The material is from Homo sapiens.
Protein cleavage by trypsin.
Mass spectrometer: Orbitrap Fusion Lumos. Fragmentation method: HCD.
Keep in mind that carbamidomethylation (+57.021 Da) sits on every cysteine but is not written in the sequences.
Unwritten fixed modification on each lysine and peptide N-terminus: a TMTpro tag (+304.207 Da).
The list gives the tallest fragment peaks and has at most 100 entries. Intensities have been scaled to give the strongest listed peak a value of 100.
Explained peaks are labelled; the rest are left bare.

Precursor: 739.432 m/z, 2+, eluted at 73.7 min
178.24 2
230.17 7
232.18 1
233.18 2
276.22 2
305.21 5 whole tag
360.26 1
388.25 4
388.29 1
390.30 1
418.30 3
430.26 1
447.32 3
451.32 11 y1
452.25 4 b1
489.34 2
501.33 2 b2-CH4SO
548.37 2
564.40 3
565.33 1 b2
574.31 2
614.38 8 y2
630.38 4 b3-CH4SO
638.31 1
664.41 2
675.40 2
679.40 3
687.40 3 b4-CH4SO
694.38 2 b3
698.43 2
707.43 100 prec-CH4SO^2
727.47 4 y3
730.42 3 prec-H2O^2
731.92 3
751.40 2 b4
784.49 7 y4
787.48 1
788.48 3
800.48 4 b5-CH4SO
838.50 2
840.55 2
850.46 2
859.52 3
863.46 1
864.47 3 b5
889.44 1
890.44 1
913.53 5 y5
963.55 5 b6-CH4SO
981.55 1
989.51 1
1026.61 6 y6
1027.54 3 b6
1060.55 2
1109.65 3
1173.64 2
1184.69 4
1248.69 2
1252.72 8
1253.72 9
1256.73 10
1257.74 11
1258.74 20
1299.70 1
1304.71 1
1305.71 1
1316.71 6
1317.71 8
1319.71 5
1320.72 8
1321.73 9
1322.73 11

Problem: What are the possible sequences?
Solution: M(+15.99)IEGLYK
Chance of being right: 99%